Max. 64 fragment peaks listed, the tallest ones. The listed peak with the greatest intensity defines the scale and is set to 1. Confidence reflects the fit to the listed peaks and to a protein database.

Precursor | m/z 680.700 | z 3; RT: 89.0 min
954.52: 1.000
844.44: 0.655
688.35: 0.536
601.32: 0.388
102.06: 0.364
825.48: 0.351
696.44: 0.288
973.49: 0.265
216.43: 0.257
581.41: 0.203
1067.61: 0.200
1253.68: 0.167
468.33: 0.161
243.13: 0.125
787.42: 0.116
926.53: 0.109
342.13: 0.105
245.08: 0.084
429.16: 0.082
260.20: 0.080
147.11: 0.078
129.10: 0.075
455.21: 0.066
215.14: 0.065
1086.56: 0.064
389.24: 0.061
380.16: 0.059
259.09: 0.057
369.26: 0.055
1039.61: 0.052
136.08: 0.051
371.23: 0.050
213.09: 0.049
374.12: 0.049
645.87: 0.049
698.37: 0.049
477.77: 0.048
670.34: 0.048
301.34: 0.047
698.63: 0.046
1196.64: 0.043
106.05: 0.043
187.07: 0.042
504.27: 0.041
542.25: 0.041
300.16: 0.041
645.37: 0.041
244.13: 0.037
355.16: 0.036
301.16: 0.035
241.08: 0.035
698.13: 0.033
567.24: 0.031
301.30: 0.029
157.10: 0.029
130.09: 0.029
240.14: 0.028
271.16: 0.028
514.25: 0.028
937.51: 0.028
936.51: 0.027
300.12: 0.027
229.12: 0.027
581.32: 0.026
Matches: {"RLVVLDEELEGVSPDELK": "99%"}
Formula: C89H150N22O32
Intensity explained: 87%
Backbone bonds with an ion: 15 of 17
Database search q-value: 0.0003
Protein: Glia maturation factor beta (Gmfb, Q9CQI3)
Position in protein: 41-58
Measured neutral mass: 2039.078 Da
Peptide ends: one end was not made by the enzyme
Identified fragments: Imm-E = 102.06, y1-H2O = 129.10, y1-NH3 = 130.09, y1 = 147.11, int(GV) = 157.10, int(EG) = 187.07, int(PD) = 213.09, int(EL-CO) = 215.14, int(LD) = 229.12, int(EE-H2O) = 241.08, int(EL) = 243.13, int(DE) = 245.08, int(EE) = 259.09, y2 = 260.20, int(SPD) = 300.12, int(LEG) = 300.16, y5++ = 301.16, int(PDE) = 342.13, b3 = 369.26, y3-H2O = 371.23, int(DEE) = 374.12, y3 = 389.24, int(SPDE) = 429.16, int(PDEL) = 455.21, b4 = 468.33, b8++ = 477.77, y4 = 504.27, b5 = 581.41, y5 = 601.32, y6-H2O = 670.34, y6 = 688.35, b6 = 696.44, y7 = 787.42, b7 = 825.48, y8 = 844.44, a8 = 926.53, b8-H2O = 936.51, b8-NH3 = 937.51, b8 = 954.52, y9 = 973.49, a9 = 1039.61, b9 = 1067.61, y10 = 1086.56, b10 = 1196.64, b11 = 1253.68

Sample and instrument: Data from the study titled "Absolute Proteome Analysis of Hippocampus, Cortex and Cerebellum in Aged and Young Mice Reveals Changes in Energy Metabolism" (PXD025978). The biological material was derived from Mus musculus. Protease used: trypsin. Data were collected with HCD fragmentation on Q Exactive HF.